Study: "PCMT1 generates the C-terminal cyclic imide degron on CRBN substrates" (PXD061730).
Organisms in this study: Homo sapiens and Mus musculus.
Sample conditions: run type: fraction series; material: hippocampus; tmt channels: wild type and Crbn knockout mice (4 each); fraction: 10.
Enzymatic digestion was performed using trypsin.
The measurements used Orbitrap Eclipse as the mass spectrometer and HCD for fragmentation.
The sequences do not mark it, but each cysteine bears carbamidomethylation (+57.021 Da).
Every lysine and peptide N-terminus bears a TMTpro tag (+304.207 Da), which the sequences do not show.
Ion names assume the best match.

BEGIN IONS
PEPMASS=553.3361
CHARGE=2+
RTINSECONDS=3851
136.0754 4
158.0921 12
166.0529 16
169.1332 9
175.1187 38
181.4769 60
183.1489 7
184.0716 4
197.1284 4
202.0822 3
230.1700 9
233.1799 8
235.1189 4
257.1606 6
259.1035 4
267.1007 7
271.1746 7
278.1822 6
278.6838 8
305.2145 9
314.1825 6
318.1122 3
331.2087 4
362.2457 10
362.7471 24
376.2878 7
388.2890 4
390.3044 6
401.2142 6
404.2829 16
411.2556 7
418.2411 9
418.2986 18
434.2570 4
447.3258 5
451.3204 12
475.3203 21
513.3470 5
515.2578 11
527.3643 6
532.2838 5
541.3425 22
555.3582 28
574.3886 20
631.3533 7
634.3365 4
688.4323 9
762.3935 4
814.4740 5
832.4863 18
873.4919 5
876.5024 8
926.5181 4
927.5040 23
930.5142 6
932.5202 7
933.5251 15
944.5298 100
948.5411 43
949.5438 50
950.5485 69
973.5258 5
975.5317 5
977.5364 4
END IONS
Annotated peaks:
158.0921	y1-NH3+
175.1187	y1+
257.1606	y2-NH3+
259.1035	internal NSG
305.2145	cleaved tag
314.1825	y3-NH3+
331.2087	y3+
401.2142	y4-NH3+
418.2411	y4+
447.3258	a2+
475.3203	b2+
515.2578	y5-NH3+
532.2838	y5+
574.3886	b3+
631.3533	y6+
688.4323	b4+
814.4740	b6-H2O+
832.4863	b6+
Best candidate: GIVNSGVR (99%)
Formula: C41[13C]7H85N13[15N]2O14
Precursor mass error: +0.0 ppm
Matched intensity: 22%
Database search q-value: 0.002
Specificity: one end was not made by the enzyme